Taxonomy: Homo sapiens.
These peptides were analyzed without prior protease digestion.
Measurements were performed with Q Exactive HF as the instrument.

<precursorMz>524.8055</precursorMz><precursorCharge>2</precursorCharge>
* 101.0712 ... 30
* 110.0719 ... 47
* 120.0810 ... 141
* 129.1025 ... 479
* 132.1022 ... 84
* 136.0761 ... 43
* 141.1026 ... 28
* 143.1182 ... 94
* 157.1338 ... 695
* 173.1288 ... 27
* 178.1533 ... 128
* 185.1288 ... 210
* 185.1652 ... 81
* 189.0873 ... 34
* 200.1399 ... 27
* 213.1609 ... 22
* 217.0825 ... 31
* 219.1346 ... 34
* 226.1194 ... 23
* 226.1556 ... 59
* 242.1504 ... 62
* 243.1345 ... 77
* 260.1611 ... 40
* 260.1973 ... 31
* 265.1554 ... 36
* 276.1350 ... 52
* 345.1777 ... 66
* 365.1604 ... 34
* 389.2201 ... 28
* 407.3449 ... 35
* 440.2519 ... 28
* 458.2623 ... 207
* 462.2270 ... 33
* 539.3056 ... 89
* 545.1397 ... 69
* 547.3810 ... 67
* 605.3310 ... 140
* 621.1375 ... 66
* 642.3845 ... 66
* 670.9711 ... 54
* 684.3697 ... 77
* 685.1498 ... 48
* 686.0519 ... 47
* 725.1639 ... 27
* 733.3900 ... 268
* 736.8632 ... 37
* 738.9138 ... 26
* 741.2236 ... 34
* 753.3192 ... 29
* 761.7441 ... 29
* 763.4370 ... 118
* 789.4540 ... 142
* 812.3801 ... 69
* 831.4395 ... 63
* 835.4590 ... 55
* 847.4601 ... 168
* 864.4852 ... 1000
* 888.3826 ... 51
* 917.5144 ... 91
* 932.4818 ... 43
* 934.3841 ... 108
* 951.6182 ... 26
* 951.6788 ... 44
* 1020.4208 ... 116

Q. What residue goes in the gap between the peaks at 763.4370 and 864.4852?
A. Gap of 101.0482 observed, consistent with residue mass 101.0477 for threonine (T).

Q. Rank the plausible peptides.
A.
1. AITDKIFQI, 0.99

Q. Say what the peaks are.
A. immonium Q (101.0712), immonium F (120.0810), y1 (132.1022), a2 (157.1338), b2 (185.1288), TD-CO internal (189.0873), TD internal (217.0825), y2-H2O (242.1504), y2-NH3 (243.1345), y2 (260.1611), b5^2 (265.1554), FQ internal (276.1350), TDK internal (345.1777), y3-H2O (389.2201), ITDK internal (458.2623), b6 (642.3845), y6 (763.4370), b7 (789.4540), y7-NH3 (847.4601), y7 (864.4852), b8 (917.5144)

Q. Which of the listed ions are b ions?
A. b2, b5, b6, b7 and b8.

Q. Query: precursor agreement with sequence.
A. Calc. m/z 524.8055, error 0.0 ppm.

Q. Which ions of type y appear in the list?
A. y1, y2, y6 and y7.